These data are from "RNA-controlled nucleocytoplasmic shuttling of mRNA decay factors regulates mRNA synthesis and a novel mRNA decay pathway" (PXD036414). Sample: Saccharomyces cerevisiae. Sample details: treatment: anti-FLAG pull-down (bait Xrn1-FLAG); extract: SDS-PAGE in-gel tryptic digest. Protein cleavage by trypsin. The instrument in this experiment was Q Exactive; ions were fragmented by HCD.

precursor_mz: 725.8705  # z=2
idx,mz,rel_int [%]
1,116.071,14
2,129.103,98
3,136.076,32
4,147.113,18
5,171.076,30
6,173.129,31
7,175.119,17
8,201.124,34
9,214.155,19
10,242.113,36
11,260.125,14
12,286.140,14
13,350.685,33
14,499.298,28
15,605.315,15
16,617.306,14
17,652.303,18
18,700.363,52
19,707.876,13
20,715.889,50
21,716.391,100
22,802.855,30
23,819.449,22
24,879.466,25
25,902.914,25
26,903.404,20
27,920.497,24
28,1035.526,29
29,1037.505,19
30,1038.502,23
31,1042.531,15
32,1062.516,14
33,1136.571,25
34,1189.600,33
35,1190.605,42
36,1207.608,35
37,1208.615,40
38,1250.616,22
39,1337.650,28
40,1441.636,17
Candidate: ISNTDTTLEDLTK [99%]
PTMs: none; Share of listed intensity explained: 30%; Backbone bonds with an ion: 8 of 12; Protein match: eIF-2-alpha kinase activator GCN1 (GCN1, P33892)
Assigned peaks: {"147.113": "y1", "605.315": "y5", "819.449": "y7", "920.497": "y8", "1035.526": "y9", "1136.571": "y10", "1250.616": "y11", "1337.650": "y12", "201.124": "b2", "129.103": "y1-18", "173.129": "a2"}